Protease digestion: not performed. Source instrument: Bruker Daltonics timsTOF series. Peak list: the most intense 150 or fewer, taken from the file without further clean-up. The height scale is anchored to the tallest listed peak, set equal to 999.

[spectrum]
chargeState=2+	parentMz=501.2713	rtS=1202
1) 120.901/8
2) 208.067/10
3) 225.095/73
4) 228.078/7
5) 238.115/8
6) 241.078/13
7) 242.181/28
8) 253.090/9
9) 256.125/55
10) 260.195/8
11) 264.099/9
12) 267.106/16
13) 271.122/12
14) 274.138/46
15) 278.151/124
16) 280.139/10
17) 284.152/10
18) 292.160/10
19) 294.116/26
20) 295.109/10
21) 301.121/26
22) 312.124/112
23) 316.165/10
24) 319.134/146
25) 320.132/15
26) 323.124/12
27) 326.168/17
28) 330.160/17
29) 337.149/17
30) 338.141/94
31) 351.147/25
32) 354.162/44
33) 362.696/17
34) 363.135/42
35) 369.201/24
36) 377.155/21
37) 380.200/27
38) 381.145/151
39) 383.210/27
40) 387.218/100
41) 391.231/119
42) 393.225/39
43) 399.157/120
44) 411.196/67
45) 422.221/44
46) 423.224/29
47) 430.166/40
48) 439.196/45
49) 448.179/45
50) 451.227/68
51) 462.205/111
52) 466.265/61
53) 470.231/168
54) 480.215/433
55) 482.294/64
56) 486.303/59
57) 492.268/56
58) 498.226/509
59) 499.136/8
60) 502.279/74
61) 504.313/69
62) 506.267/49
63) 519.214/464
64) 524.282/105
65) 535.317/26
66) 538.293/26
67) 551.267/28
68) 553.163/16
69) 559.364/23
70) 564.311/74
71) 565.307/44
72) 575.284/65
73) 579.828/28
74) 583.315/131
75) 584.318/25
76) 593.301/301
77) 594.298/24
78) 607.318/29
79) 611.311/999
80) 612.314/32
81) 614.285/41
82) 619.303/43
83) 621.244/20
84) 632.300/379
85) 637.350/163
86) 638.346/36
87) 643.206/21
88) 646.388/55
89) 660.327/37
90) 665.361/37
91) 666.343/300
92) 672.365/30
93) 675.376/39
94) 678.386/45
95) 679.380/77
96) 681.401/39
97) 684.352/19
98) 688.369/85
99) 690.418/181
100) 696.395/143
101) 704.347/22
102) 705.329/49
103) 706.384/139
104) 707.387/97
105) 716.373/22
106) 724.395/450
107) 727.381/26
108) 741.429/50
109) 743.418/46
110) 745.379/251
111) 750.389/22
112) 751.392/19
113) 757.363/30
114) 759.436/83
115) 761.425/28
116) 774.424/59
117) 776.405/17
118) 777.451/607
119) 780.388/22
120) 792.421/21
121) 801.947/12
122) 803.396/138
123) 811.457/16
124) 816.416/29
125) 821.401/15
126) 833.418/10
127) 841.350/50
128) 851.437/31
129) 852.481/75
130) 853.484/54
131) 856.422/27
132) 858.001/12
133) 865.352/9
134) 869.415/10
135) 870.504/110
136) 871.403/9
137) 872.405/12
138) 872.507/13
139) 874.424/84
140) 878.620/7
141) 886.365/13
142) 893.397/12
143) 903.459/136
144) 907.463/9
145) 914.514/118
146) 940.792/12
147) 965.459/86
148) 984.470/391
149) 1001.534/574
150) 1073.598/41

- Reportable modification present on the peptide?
  No modifications to list.

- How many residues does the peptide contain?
  The peptide has 9 residues.

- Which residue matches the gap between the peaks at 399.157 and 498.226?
  Delta = 99.069; match: valine (V) (residue mass 99.068).

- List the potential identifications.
  SHSSVILKM
Certainty: 99%

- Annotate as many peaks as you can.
  225.095 [b2] | 242.181 [internal-LK] | 256.125 [internal-SSV-H2O] | 274.138 [internal-SSV] | 278.151 [y2] | 294.116 [b3-H2O] | 312.124 [b3] | 362.696 [b7++] | 381.145 [b4-H2O] | 387.218 [internal-SSVI] | 391.231 [y3] | 399.157 [b4] | 411.196 [internal-HSSV] | 470.231 [a5] | 480.215 [b5-H2O] | 486.303 [y4-H2O] | 492.268 [p-H2O++] | 498.226 [b5] | 504.313 [y4] | 583.315 [a6] | 584.318 [a6 13C] | 593.301 [b6-H2O] | 594.298 [b6-H2O 13C] | 611.311 [b6] | 612.314 [b6 13C] | 690.418 [y6] | 696.395 [a7] | 706.384 [b7-H2O] | 707.387 [b7-H2O 13C] | 724.395 [b7] | 759.436 [y7-H2O] | 777.451 [y7] | 852.481 [b8] | 853.484 [b8 13C] | 914.514 [y8] | 1001.534 [p]

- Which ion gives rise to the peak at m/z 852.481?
  The peak at m/z 852.481 comes from b8, that is, the first 8 residues (SHSSVILK), charge 1+.

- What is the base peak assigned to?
  At m/z 611.311: b6, corresponding to the first 6 residues (SHSSVI), charge 1+.

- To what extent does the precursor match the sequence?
  The error is -9.5 ppm relative to the theoretical m/z of 501.2761.

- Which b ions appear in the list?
  b2, b3, b4, b5, b6, b7 and b8.